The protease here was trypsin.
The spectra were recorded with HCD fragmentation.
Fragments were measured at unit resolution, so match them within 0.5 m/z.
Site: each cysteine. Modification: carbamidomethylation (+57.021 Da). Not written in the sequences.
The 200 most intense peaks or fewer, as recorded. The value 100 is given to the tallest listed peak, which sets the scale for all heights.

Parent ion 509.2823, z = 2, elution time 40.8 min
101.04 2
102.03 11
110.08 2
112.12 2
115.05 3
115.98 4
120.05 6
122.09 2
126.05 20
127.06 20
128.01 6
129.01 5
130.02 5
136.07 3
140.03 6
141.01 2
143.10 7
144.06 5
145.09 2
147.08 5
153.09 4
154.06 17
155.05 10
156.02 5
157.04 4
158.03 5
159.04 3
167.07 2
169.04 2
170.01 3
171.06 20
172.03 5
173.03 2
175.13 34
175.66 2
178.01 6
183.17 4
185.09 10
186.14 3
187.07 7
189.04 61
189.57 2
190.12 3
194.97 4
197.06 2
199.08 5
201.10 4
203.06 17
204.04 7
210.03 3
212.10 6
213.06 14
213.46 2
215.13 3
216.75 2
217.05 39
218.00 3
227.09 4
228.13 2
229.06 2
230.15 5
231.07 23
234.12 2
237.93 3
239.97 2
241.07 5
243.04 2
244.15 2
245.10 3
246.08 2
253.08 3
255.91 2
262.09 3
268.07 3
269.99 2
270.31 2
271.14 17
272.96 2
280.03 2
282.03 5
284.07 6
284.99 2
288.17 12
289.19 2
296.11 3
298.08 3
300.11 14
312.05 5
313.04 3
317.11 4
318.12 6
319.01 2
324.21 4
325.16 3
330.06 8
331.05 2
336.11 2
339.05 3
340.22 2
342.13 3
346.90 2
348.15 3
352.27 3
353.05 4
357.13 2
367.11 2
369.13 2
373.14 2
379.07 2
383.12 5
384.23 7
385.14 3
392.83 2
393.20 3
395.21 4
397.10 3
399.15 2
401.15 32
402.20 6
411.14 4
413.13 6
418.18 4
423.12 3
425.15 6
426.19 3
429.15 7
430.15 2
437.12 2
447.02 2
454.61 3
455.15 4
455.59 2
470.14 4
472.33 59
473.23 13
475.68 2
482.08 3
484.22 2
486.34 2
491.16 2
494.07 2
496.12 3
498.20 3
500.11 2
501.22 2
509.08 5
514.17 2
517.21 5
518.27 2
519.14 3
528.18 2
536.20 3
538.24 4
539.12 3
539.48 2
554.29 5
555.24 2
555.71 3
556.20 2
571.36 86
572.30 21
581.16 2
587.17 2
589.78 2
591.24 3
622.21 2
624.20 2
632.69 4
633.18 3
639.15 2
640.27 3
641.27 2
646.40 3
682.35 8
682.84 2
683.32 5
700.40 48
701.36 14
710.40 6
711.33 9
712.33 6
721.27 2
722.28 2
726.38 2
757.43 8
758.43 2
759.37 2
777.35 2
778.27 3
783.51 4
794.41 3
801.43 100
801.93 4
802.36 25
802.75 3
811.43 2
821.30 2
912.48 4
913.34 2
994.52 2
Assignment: SETEVALIR
Certainty: almost certain, 99%
Modifications: none | Elemental formula: C43H76N12O16 | Monoisotopic mass: 1016.5502 Da | Backbone bonds with an ion: 6 of 8 | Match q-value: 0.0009 | Neutral mass: 1016.550 Da
What each peak is: y1 (175.13) | y2 (288.17) | y4 (472.33) | y5 (571.36) | y6 (700.40) | y7 (801.43) | b2 (217.05) | b3 (318.12) | y2-NH3 (271.14) | y6-H2O (682.35) | y8-H2O (912.48) | b2-H2O (199.08) | b3-H2O (300.11) | b4-H2O (429.15) | a2 (189.04) | y3 or y7²⁺ (401.15) | b4-H2O iso1 (430.15) | y4 iso1 (473.23) | y5 iso1 (572.30) | y6 iso1 (701.36) | y8-H2O iso1 (913.34)